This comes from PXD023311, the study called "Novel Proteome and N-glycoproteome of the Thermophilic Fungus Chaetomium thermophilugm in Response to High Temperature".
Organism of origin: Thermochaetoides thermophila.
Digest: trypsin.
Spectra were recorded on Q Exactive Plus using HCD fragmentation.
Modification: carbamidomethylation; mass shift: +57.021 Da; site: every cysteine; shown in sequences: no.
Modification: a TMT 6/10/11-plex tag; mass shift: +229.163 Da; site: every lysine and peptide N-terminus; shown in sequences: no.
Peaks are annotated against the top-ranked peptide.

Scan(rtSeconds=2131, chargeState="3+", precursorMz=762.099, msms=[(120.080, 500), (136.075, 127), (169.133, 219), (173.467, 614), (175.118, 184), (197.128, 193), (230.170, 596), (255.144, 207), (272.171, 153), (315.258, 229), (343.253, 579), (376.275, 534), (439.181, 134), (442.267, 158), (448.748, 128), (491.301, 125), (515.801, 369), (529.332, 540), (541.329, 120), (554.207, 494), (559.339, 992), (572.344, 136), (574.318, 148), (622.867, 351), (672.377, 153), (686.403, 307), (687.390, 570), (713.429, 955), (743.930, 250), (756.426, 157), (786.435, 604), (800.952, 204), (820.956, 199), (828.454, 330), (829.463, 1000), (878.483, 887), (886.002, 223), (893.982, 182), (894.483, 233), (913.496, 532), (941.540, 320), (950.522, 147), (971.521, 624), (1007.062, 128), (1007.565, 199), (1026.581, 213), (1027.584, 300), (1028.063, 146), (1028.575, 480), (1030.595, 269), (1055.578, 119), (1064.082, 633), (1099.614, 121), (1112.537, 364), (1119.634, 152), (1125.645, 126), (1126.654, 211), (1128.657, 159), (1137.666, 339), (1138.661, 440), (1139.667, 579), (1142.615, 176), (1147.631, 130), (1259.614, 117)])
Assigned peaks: nothing assigned
Leading candidate: unidentified